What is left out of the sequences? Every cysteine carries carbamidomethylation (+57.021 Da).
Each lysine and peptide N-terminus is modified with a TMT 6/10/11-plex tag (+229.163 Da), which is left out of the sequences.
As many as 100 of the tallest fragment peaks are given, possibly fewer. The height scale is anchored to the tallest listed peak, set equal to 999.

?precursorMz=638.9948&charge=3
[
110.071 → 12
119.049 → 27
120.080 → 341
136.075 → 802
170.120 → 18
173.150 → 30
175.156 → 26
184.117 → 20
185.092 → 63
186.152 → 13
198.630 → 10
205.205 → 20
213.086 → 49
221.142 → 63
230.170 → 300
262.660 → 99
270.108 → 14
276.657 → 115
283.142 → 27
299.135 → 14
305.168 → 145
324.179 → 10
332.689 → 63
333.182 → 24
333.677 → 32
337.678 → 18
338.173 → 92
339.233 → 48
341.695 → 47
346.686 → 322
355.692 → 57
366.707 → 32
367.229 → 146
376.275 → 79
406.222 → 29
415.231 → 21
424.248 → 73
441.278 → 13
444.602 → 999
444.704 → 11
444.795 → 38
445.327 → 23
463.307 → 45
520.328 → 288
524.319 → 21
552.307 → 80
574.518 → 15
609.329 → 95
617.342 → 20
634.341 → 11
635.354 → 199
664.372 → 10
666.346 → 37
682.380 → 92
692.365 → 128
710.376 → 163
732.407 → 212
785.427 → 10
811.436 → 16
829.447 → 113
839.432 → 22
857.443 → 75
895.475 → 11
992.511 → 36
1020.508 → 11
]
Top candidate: HGQGTFYYPDGSK [0.99]
Calculated monoisotopic mass: 1913.9678 Da
Error: -2.7 ppm
Backbone bonds with an ion: 12 of 12
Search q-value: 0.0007
From protein: Radial spoke head 1 homolog (RSPH1, A0A671VCC6)
Position in protein: 76-88
Taxon: Sparus aurata
Residues the ladder does not order: none
Annotated peaks:
136.075 → Imm-Y
120.080 → Imm-F
346.686 → b5-H2O²⁺
230.170 → cleaved tag
520.328 → y3
732.407 → y5
635.354 → y4
710.376 → b5
367.229 → b1
305.168 → b4²⁺
692.365 → b5-H2O
276.657 → b3²⁺
829.447 → a6
609.329 → b4
682.380 → a5
552.307 → b3
376.275 → y1
857.443 → b6
424.248 → b2
185.092 → int PD-CO
355.692 → b5²⁺
213.086 → int PD
339.233 → a1
463.307 → y2
992.511 → a7
366.707 → y5²⁺
839.432 → b6-H2O
184.117 → b1²⁺
617.342 → y4-H2O
270.108 → int PDG
110.071 → Imm-H
895.475 → y6
1020.508 → b7

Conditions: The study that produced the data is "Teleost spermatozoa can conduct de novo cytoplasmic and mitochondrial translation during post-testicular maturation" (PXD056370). This sample is of Sparus aurata origin. Digestion protease: trypsin. Which fragmentation method? HCD.